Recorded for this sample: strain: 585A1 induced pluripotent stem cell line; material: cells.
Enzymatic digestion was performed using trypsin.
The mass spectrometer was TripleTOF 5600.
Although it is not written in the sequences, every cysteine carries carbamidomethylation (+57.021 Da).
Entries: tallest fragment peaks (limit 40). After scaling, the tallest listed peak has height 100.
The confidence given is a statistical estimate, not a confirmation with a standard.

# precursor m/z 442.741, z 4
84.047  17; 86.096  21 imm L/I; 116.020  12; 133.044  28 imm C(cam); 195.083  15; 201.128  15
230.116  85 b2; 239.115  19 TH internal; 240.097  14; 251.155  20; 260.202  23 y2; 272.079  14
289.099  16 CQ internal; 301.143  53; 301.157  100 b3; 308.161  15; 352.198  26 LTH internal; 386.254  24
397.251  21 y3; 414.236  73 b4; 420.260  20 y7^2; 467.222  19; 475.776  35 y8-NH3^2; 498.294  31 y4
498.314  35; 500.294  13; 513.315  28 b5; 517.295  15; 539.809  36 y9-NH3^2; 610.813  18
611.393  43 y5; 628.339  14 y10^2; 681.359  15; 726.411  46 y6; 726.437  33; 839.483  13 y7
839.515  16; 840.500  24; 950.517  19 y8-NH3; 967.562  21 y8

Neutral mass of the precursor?
1766.935 Da, the result of (m/z minus 1.00728) times 4.

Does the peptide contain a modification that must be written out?
No reportable modification.

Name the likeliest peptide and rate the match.
TQAIVCQQLDLTHLK
Confidence: 0.99

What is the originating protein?
ATP-binding cassette sub-family E member 1 (ABCE1, P61221), residues 196 to 210.

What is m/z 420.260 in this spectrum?
The ion y7^2 accounts for m/z 420.260: the last 7 residues (LDLTHLK), charge 2+.

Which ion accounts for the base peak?
m/z 301.157 is assigned as b3, that is, the first 3 residues (TQA), charge 1+.